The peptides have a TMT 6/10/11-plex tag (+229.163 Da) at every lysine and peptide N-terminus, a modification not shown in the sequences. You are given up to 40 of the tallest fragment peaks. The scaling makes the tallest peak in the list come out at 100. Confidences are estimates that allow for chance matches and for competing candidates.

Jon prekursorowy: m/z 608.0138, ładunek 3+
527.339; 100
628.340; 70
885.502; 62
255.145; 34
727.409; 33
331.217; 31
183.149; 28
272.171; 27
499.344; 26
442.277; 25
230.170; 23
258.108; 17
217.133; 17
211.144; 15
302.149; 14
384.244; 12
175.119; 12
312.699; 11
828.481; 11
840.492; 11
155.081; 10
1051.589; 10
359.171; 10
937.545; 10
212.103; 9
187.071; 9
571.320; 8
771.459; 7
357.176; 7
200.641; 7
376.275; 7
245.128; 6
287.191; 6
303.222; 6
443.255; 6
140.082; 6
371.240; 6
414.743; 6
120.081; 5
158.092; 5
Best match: TPVPFGGPLVGEAVPR
Reliability: confident
Modified residues: only the fixed ones
Calculated monoisotopic mass: 1821.0352 Da
Precursor error: -8.5 ppm
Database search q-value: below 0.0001
Organism: Equus caballus
Order not shown by the fragments: P2-V3, P4-F5
Explained peaks:
mz,ion
175.119,y1
272.171,y2
371.240,y3
442.277,y4
571.320,y5
628.340,y6
727.409,y7
840.492,y8
937.545,y9
1051.589,y11
331.217,b1
527.339,b3
771.459,b5
828.481,b6
885.502,b7
158.092,y1-17
255.145,y2-17
303.222,a1
499.344,a3
155.081,internal GP
183.149,internal PL-28
187.071,internal GE
211.144,internal PL
212.103,internal GGP
217.133,internal PF-28
245.128,internal PF
258.108,internal GEA
302.149,internal PFG
357.176,internal VGEA
359.171,internal PFGG
120.081,F immonium
230.170,intact tag

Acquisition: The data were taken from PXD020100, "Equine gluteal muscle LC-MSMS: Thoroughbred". Material from Equus caballus was analysed. Experimental condition: strain: Thoroughbred; material: gluteus medius muscle; mixed groups: 5 RER-susceptible and 5 control horses in one TMT11 multiplex. Proteolysis was carried out with trypsin. Measurements were performed with Q Exactive HF as the instrument.